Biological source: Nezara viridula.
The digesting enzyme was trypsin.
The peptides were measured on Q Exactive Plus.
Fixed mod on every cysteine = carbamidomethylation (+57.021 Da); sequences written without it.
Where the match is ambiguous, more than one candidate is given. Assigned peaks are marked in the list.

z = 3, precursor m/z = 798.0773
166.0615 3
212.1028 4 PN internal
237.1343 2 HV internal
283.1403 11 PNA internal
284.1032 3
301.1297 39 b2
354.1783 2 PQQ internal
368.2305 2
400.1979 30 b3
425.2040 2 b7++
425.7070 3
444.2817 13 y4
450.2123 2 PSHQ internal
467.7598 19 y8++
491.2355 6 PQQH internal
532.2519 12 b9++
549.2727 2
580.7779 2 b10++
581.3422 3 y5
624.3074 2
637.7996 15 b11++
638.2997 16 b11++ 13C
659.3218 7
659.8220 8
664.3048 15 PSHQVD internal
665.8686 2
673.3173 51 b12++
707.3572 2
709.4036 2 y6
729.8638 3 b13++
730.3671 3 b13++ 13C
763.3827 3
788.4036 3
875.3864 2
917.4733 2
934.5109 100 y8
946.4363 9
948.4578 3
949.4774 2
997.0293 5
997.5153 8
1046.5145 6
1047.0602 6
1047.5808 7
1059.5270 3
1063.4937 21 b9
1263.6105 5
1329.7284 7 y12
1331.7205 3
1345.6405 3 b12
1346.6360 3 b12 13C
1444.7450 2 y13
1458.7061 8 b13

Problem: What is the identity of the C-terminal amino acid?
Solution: K = lysine.

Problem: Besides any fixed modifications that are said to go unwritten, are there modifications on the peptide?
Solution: No, nothing to report.

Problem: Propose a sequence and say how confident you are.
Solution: YHVPSHQVDPNAIPQQHPSLK (99%)

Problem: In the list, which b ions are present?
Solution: b2, b3, b7, b9, b10, b11, b12 and b13.

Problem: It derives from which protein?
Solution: EF-hand domain-containing protein (NEZAVI_LOCUS2724, A0A9P0EBB8), residues 503 to 523.

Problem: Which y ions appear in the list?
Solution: y4, y5, y6, y8, y12 and y13.

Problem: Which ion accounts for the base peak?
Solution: m/z 934.5109 is assigned as y8, that is, the last 8 residues (PQQHPSLK), charge 1+.